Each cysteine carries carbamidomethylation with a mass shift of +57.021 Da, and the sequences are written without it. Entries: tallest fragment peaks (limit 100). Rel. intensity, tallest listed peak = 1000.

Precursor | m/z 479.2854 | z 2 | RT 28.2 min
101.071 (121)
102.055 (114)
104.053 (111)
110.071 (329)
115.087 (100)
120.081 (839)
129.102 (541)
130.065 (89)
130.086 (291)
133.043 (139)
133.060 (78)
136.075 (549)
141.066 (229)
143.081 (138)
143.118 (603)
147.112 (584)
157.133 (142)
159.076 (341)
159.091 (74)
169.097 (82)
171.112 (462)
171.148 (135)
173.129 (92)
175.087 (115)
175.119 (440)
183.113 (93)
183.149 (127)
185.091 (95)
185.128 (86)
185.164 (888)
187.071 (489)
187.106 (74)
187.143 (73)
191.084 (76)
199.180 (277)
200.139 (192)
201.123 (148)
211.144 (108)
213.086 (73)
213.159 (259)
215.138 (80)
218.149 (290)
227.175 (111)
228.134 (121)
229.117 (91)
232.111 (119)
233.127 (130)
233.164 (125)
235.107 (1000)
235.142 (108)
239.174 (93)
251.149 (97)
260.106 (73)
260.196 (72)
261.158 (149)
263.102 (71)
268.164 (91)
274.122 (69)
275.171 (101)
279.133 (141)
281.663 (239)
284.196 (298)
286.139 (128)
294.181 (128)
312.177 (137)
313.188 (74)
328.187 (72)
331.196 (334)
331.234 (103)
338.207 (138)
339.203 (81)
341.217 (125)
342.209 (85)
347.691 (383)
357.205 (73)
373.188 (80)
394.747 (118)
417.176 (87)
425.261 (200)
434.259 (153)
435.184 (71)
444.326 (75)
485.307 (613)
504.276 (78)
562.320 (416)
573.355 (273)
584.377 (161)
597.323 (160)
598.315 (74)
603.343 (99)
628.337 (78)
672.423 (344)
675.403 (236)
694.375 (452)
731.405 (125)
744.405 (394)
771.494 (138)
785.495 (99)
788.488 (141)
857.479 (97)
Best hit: GEVVEILAK (prob. 99%)
PTMs: none | Calculated mass: 956.5542 Da | Mass error: +2.1 ppm | Intensity explained: 20% | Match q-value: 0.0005 | Residues whose order the peaks leave open: G1-E2, E5-I6
Explained peaks:
102.06: E immonium
129.10: y1-H2O
130.09: y1-NH3
147.11: y1
159.08: a2
187.07: b2
200.14: y2-H2O
201.12: y2-NH3
218.15: y2
286.14: b3
331.23: y3
573.36: y5
672.42: y6
771.49: y7

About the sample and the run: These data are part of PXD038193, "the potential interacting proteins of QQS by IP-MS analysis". The sample was taken from Arabidopsis thaliana. Sample conditions: material: anthers; time: flower stage 12-15; genotype: wild type; extract: anti-FLAG immunoprecipitation. Proteins were subjected to digestion with trypsin. Data were collected with HCD fragmentation on LTQ.